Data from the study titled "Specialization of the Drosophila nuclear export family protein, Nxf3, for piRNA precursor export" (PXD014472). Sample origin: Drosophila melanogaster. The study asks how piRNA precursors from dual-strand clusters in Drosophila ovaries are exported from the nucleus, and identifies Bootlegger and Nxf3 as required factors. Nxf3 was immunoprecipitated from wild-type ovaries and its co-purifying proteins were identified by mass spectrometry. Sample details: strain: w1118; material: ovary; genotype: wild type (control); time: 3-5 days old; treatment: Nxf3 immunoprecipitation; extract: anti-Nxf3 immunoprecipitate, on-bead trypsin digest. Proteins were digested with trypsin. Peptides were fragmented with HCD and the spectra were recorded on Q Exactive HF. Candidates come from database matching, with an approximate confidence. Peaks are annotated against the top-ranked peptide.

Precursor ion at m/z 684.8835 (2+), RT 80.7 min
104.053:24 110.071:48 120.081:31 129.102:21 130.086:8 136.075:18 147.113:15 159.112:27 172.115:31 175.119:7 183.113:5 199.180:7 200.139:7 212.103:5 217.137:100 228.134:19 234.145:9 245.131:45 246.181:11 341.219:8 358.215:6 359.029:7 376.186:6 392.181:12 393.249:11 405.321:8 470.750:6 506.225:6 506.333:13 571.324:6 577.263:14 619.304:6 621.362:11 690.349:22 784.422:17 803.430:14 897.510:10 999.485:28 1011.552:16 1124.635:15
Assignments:
a2	217.137
b2	245.131
imm(F)	120.081
imm(M)	104.053
y1-H2O	129.102
int. LN	228.134
imm(Y)	136.075
y6	784.422
y8	1011.552
y9	1124.635
y1	147.113
y4	506.333
int. LYD	392.181
y3	393.249
y5	621.362
y2	246.181
y7	897.510
int. LLN	341.219
y1-NH3	130.086
int. LN-CO	200.139
int. NLYD	506.225
int. DLF	376.186
b3	358.215
Candidate: MLLNLYDLFVK
ID confidence: firm, 99%
Also possible: none
Mods: none | Molecular formula: C66H105N13O16S | Precursor error: +0.1 ppm | Explained intensity: 63% | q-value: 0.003 | Measured neutral mass: 1367.752 Da | Stretches of unproven order: M1-L2